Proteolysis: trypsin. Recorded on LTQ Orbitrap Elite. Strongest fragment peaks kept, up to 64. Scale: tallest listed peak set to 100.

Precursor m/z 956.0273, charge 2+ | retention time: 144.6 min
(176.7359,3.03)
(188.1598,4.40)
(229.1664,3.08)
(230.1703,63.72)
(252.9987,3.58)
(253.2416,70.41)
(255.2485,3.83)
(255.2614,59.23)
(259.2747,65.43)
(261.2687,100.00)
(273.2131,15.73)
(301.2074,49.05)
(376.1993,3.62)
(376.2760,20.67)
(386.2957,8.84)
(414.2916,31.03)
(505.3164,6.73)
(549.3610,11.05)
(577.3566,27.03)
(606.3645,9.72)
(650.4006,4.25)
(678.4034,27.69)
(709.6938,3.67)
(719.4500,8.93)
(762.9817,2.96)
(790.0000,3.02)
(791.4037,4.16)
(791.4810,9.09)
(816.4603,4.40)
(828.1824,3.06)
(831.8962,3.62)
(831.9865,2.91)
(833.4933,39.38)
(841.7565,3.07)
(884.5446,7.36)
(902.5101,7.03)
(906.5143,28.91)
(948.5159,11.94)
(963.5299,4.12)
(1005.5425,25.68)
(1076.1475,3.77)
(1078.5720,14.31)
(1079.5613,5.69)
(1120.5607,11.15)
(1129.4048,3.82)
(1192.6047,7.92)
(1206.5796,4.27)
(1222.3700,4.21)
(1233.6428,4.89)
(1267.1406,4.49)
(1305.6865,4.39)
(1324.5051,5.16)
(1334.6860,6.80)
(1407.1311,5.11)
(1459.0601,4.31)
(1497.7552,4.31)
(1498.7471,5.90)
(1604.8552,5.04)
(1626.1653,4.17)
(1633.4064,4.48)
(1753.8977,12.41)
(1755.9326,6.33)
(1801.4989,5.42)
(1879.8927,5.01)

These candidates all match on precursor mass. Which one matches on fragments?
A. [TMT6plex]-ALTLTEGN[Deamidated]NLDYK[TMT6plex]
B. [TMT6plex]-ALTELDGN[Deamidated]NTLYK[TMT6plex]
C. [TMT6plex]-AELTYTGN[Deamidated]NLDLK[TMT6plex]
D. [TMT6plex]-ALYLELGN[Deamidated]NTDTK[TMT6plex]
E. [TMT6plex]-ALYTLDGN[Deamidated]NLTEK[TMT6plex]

E
The b and y ion matches total 4 for A, 4 for B, 2 for C, 6 for D and 21 for E.

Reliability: 99%
Identified fragments: {"230.1703": "whole tag", "273.2131": "a1", "301.2074": "b1", "376.2760": "y1", "386.2957": "a2", "414.2916": "b2", "505.3164": "y2", "549.3610": "a3", "577.3566": "b3", "606.3645": "y3", "678.4034": "b4", "719.4500": "y4", "791.4810": "b5", "816.4603": "y5-NH3", "833.4933": "y5", "906.5143": "b6", "948.5159": "y6", "963.5299": "b7", "1005.5425": "y7", "1078.5720": "b8", "1120.5607": "y8", "1192.6047": "b9", "1233.6428": "y9", "1305.6865": "b10", "1334.6860": "y10", "1497.7552": "y11", "1498.7471": "y11 13C"}